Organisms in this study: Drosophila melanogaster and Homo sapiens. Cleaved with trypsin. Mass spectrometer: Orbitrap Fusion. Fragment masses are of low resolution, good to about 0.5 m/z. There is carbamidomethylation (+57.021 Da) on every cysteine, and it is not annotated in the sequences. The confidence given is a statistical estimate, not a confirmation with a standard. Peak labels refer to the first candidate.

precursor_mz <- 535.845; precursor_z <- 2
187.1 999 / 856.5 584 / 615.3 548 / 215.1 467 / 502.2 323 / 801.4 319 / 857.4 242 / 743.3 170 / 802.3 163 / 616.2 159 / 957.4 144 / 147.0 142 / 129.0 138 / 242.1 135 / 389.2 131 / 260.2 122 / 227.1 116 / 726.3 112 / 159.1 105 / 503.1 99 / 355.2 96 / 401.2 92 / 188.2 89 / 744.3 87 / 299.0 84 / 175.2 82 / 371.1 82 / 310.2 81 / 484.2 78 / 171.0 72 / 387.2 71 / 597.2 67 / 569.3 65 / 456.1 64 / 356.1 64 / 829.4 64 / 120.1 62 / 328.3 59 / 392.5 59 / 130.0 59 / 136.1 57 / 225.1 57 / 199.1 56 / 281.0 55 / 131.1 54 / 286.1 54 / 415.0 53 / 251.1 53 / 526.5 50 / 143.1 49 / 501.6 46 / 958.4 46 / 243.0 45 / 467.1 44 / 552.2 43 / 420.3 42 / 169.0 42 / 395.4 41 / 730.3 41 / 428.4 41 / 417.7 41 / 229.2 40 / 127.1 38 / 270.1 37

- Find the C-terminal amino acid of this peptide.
  Residue: lysine (K).

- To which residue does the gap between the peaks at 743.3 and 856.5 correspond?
  They sit 113.2 apart, and that matches leucine or isoleucine (L/I) (residue mass 113.1).

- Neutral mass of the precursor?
  With 1.00728 as the proton mass, (m/z − 1.00728) × 2 = 1069.675 Da.

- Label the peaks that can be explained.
  129.0 y1-H2O | 147.0 y1 | 187.1 a2 | 215.1 b2 | 242.1 y2-H2O | 260.2 y2 | 310.2 b3-H2O | 328.3 b3 | 371.1 y3-H2O | 389.2 y3 | 456.1 b4 | 484.2 y4-H2O | 502.2 y4 | 503.1 y4 isotope | 552.2 b5-NH3 | 569.3 b5 | 615.3 y5 | 616.2 y5 isotope | 726.3 y6-NH3 | 743.3 y6 | 744.3 y6 isotope | 856.5 y7 | 857.4 y7 isotope

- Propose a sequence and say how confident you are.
  - TLLQLIELK (very high, 99%)